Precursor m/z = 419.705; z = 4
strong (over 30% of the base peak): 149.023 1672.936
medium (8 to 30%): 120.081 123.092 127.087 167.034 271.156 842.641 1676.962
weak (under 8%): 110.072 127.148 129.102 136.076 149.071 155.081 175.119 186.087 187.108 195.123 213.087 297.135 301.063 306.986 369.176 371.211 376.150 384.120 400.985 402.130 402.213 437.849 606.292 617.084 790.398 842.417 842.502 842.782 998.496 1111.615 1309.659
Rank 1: GPPDVPDHAAYHPFR (strong, 90%)
Calculated monoisotopic mass: 1674.7903 Da
Bonds covered: 4 of 14
Protein: Inter-alpha-trypsin inhibitor heavy chain H4 (ITIH4, Q14624)
Taxon: Homo sapiens
Precursor neutral mass: 1674.791 Da
Annotation: H immonium (110.072), F immonium (120.081), a2 (127.087), Y immonium (136.076), b2 (155.081), y1 (175.119), y3-NH3 (402.213), y6 (790.398), y8 (998.496)

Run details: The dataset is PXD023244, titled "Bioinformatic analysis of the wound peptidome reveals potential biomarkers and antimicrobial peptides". In terms of species, the sample is from Homo sapiens. The sample: material: wound fluid; method: Q Exactive HF-X, label free, data-dependent acquisition. Note that the peptides were measured with no protease digestion.